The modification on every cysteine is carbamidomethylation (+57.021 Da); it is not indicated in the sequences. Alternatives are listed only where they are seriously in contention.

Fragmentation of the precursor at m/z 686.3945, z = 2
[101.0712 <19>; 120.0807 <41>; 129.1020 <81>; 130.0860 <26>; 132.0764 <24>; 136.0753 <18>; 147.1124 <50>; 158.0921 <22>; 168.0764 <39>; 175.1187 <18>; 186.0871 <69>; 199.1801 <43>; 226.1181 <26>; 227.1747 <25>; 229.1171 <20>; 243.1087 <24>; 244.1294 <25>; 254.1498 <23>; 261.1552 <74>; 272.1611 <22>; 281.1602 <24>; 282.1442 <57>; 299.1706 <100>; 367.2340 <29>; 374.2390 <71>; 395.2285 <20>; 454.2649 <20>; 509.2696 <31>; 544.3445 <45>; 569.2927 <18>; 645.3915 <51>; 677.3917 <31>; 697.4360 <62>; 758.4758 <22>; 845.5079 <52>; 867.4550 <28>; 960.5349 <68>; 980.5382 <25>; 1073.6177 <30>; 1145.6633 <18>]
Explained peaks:
147.1124	y(1) +K
960.5349	y(9)
1073.6177	y(10) +L
186.0871	b(2) +QG
299.1706	b(3) +L
129.1020	y(1)-H2O
130.0860	y(1)-NH3
168.0764	b(2)-H2O
281.1602	b(3)-H2O
282.1442	b(3)-NH3
395.2285	b(4)-NH3
454.2649	b(9)-NH3 2+
101.0712	a(1)
158.0921	a(2)
677.3917	precursor-H2O 2+
Ranking: {"QGLLAAKEIDSVK": "25%", "QGLALAKEIDSVK": "10%"}

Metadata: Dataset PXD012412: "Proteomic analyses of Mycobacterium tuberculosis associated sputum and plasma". The study's record names Mycobacterium tuberculosis and Homo sapiens. Conditions of this sample: extract: FASP tryptic digest. Cleaved with trypsin. The instrument was Q Exactive, and the fragmentation method was HCD.